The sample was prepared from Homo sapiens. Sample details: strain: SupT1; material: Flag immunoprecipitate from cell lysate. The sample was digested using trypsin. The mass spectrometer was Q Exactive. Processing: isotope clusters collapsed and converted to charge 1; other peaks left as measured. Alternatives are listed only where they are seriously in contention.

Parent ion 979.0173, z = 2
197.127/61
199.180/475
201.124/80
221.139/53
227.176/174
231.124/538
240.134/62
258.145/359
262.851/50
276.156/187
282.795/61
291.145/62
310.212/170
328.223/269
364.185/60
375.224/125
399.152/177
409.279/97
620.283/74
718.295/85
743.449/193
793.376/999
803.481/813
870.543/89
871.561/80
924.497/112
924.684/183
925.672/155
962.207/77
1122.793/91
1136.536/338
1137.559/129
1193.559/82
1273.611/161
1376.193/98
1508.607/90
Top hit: IITVEKHPDADSLYVEK (prob. 90%)
Modifications: none
Monoisotopic mass: 1956.0204 Da
Mass error: -0.2 ppm
Backbone bonds with an ion: 6 of 16
Taxon: Homo sapiens
Measured neutral mass: 1956.020 Da
Matched peaks: a2 (199.180), int(TV) (201.124), b2 (227.176), y2-H2O (258.145), y2 (276.156), b3-H2O (310.212), b3 (328.223), int(SLY) (364.185), y3 (375.224), int(PDAD) (399.152), b4-H2O (409.279), b7-H2O (803.481), y10 (1136.536), y11 (1273.611)